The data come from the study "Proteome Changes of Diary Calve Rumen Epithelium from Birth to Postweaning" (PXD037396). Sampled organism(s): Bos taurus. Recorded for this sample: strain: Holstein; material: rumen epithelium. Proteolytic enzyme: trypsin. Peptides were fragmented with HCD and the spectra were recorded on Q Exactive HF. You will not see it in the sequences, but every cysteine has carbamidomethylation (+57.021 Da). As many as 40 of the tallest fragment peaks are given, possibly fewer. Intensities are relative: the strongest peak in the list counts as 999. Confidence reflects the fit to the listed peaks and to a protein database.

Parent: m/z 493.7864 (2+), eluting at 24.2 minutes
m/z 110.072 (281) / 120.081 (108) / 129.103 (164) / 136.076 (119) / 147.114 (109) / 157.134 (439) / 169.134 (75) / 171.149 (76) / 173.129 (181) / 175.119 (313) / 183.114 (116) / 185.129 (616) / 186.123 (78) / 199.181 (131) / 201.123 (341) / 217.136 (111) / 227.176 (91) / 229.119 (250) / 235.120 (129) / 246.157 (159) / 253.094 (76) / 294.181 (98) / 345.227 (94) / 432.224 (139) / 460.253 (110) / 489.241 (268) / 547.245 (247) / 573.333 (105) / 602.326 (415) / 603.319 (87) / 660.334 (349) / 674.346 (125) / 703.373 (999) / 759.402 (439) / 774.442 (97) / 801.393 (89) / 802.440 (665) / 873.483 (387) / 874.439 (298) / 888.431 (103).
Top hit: LAVTLNEAR
Match probability: 0.99
Other candidates: nothing close
Mods: none
Chemical formula: C42H75N13O14
Explained intensity: 54%
Bonds covered: 7 of 8
From protein: Laminin subunit alpha-3 (LAMA3, A0AAA9RWY8)
Species: Bos taurus
Measured neutral mass: 985.558 Da
Stretches of unproven order: N6-E7
Annotation: 703.37 -> y6 | 802.44 -> y7 | 185.13 -> b2 | 157.13 -> a2 | 602.33 -> y5 | 873.48 -> y8 | 201.12 -> int VT | 175.12 -> y1 | 489.24 -> y4 | 173.13 -> int VT-28 | 246.16 -> y2 | 183.11 -> int VT-18